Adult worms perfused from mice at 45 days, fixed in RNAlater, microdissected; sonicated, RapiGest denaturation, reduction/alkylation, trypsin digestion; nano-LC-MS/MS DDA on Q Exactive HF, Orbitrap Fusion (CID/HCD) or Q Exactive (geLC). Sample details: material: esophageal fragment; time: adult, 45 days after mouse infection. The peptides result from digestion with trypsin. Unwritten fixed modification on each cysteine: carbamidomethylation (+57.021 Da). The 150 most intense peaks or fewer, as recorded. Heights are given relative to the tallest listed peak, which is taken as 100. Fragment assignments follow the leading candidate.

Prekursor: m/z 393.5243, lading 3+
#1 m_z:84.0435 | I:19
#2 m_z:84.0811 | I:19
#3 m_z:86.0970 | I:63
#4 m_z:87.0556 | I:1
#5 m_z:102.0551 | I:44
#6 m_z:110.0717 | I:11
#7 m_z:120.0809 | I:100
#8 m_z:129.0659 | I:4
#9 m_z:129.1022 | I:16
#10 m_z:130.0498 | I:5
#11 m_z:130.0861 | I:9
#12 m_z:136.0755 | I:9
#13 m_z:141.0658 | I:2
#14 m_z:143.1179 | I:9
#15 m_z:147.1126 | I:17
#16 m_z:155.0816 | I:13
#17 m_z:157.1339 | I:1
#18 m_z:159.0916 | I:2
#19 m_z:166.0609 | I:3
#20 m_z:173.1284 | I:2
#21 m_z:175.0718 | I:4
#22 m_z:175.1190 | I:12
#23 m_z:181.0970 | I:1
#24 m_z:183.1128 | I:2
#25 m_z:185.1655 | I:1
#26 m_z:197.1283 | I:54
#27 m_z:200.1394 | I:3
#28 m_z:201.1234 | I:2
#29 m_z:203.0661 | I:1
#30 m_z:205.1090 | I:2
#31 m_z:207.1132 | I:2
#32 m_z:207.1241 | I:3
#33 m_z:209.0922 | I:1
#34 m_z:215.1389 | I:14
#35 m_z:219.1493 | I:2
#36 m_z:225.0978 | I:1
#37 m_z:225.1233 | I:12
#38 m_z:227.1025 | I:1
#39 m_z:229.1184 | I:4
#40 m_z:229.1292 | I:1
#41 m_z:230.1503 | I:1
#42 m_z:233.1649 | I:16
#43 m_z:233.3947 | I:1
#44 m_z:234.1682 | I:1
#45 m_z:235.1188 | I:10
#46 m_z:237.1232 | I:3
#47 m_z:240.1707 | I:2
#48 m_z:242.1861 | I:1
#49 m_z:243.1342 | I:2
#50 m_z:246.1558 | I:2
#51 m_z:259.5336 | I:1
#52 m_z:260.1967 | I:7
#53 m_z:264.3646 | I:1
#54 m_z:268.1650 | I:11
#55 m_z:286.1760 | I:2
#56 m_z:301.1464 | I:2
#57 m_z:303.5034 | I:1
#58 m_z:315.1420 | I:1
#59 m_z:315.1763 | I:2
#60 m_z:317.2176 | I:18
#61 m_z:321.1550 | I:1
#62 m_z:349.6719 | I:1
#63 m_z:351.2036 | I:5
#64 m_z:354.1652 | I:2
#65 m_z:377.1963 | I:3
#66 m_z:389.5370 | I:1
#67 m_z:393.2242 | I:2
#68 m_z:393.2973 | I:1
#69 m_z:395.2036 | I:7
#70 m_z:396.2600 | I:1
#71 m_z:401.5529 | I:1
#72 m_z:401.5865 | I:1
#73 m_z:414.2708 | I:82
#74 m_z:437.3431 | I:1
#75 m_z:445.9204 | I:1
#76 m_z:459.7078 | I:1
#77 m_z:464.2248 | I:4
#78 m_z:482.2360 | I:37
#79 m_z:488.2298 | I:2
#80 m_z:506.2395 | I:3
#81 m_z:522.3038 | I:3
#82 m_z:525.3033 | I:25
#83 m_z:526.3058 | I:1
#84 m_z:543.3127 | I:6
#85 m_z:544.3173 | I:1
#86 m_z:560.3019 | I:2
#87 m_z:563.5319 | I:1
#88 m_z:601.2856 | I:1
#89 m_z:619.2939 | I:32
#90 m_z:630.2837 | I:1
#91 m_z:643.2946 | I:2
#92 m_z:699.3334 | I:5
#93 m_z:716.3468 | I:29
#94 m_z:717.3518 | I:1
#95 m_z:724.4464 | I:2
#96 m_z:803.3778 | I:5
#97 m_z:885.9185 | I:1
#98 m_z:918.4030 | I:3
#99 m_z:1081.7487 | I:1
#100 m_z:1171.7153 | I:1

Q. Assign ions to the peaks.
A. 86.0970 -> Imm-L/I | 110.0717 -> Imm-H | 120.0809 -> Imm-F | 136.0755 -> Imm-Y | 175.0718 -> DS-CO internal | 175.1190 -> y1 | 201.1234 -> LD-CO internal | 203.0661 -> DS internal | 207.1241 -> PH-CO internal | 225.0978 -> HS internal | 229.1184 -> LD internal | 233.1649 -> a2 | 234.1682 -> a2 M+1 | 235.1188 -> PH internal | 301.1464 -> y5-H2O^2 | 321.1550 -> y2-NH3 | 349.6719 -> y6-H2O^2 | 395.2036 -> y3 | 459.7078 -> y8^2 | 464.2248 -> y4-H2O | 482.2360 -> y4 | 601.2856 -> y5-H2O | 619.2939 -> y5 | 716.3468 -> y6 | 717.3518 -> y6 M+1 | 803.3778 -> y7 | 918.4030 -> y8

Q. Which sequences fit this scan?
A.
1) FLDSPHSGYR (0.99)